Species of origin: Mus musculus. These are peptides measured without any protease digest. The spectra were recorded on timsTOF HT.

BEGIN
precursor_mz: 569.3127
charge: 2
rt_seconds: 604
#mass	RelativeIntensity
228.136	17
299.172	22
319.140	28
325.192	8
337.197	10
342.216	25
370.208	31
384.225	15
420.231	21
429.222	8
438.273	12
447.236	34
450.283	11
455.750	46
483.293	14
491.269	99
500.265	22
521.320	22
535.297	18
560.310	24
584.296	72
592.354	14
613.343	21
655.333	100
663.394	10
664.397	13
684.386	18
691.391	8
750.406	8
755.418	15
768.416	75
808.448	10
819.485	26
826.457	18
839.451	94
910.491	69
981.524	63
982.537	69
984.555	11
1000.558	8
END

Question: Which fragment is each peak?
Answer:
- y2, 319.140
- y3, 447.236
- y4, 584.296
- y5, 655.333
- y6, 768.416
- y7, 839.451
- y7++, 420.231
- y8, 910.491
- y8++, 455.750
- y9, 981.524
- y9++, 491.269
- b3, 228.136
- b4, 299.172
- b5, 370.208
- b6, 483.293
- b8, 691.391
- b9, 819.485
- b8-H2O++, 337.197
- a5, 342.216
- a8, 663.394
- precursor-H2O++, 560.310
- internal LAHK, 450.283
- internal AHKY, 500.265

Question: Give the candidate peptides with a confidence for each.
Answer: GVAAALAHKYH, 99%

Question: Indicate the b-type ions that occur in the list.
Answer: b3, b4, b5, b6, b8 and b9.